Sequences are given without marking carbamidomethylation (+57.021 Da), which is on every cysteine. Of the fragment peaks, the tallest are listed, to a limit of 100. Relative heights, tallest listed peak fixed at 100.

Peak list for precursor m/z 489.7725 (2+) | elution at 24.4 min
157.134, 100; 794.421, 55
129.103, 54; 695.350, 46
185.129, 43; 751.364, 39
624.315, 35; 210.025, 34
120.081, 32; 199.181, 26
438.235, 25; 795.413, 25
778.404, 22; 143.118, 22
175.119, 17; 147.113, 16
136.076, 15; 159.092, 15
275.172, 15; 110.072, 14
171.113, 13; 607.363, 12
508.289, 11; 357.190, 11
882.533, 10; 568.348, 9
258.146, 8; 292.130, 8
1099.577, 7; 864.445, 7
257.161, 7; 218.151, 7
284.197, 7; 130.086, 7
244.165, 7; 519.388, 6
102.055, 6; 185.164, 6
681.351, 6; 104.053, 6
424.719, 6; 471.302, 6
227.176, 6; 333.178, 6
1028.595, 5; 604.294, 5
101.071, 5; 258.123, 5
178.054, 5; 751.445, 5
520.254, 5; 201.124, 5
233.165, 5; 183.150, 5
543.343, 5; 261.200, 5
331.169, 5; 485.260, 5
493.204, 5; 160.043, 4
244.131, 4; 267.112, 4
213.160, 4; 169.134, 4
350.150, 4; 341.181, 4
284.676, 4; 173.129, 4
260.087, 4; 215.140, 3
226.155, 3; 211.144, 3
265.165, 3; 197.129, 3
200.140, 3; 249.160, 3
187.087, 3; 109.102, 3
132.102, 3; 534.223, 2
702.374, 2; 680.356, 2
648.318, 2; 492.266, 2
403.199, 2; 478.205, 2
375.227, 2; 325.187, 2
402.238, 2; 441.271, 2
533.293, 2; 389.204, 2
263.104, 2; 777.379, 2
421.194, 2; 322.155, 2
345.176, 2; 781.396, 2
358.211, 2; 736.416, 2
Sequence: AIVAWYQK (prob. 0.99)
Modifications: none | Elemental formula: C48H71N11O11 | Calculated mass: 977.5335 Da | Intensity explained: 46% | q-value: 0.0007 | Source protein: Ribosomal protein S9, putative (ACA1_268880, L8H2M8) | Residues: 95-102 | Neutral mass: 977.530 Da | Stretches of unproven order: A1-I2
Ion assignments:
m/z 147.113: y1
m/z 275.172: y2
m/z 438.235: y3
m/z 624.315: y4
m/z 695.350: y5
m/z 794.421: y6
m/z 185.129: b2
m/z 284.197: b3
m/z 129.103: y1-H2O
m/z 130.086: y1-NH3
m/z 257.161: y2-H2O
m/z 258.146: y2-NH3
m/z 389.204: y6-NH3^2
m/z 157.134: a2
m/z 357.190: internal VAW
m/z 478.205: internal WYQ
m/z 520.254: internal VAWY
m/z 101.071: immonium Q
m/z 136.076: immonium Y
m/z 159.092: immonium W

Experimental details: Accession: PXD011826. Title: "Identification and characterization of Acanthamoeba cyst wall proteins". The sample under study is from Acanthamoeba castellanii str. Neff. Proteomic identification of cyst wall proteins of Acanthamoeba castellanii from purified mature cyst walls. Biological replicates were digested in solution or in gel with trypsin or chymotrypsin and analysed by LC-MS/MS to identify lectin families. Recorded for this sample: strain: Neff; material: purified mature cyst walls. Proteins were digested with trypsin.